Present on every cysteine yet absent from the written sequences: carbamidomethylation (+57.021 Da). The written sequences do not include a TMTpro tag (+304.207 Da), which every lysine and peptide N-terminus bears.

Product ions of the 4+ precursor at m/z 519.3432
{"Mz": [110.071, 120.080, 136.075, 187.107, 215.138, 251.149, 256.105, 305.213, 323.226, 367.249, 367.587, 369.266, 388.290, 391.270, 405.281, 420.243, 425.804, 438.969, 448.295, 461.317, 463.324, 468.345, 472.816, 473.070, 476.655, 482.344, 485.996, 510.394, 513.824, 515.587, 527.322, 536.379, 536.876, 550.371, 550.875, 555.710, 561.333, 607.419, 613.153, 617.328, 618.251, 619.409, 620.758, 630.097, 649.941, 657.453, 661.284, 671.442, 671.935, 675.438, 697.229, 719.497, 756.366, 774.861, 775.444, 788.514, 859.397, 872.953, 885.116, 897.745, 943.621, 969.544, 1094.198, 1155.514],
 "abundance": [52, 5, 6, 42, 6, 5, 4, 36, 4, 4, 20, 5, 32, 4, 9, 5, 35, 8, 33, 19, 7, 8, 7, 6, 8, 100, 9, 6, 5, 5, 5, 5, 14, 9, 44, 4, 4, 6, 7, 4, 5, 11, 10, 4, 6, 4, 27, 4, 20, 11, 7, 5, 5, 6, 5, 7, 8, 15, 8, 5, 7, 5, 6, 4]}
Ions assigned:
110.071	immonium H
187.107	y2
251.149	internal-IH
305.213	cleaved tag
367.587	b4^3+
369.266	b1^2+
405.281	b5^3+
425.804	b2^2+
448.295	b6^3+
482.344	b3^2+
485.996	b7^3+
550.875	b4^2+
607.419	b5^2+
619.409	y3
630.097	b8^3+
671.935	b6^2+
675.438	internal-EIK
Peptide candidates:
1) KLIHLEIKPA (firm)
Calculated monoisotopic mass: 2073.3496 Da | Error: -2.8 ppm | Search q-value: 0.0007 | Observed mass: 2073.344 Da

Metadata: The specimen is from Homo sapiens. Sample details: run type: fraction series; material: spinal cord tissue; extract: high-pH reversed-phase peptide fraction; fraction: 43. Protein cleavage by trypsin. Acquisition: HCD on Orbitrap Astral.